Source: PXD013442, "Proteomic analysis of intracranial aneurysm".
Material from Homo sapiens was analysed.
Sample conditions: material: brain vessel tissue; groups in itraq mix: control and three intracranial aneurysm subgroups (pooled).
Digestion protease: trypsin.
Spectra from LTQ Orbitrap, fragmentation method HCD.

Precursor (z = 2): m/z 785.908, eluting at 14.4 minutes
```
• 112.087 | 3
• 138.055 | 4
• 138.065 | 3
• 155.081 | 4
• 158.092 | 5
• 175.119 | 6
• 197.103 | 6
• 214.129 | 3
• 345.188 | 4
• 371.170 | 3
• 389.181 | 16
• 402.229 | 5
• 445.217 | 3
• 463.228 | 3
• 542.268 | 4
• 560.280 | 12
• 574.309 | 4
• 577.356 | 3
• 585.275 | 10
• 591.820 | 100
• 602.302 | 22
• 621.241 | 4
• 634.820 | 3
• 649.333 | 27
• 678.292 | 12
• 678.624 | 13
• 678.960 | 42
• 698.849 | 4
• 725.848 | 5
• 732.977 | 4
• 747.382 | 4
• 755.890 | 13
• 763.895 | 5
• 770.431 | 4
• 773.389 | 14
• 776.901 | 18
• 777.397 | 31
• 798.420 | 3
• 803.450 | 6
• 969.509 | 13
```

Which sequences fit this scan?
{"[iTRAQ4plex]-EDGRPVPSGTQQR": "confident, 99%"}

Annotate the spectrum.
175.119: y1, 773.389: y7, 969.509: y9, 591.820: y11++, 649.333: y12++, 389.181: b2, 602.302: b4, 798.420: b6, 634.820: b11++, 698.849: b12++, 158.092: y1-NH3, 371.170: b2-H2O, 585.275: b4-NH3, 574.309: a4, 770.431: a6, 776.901: p-H2O++, 777.397: p-NH3++, 214.129: GR internal, 112.087: Imm-R-NH3

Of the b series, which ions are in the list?
b2, b4, b6, b11 and b12.

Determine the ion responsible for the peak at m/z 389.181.
Identity of m/z 389.181: b2 - the first 2 residues (ED), charge 1+.

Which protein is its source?
Basement membrane-specific heparan sulfate proteoglycan core protein (HSPG2, P98160), residues 1713 to 1725.

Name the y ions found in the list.
y1, y7, y9, y11 and y12.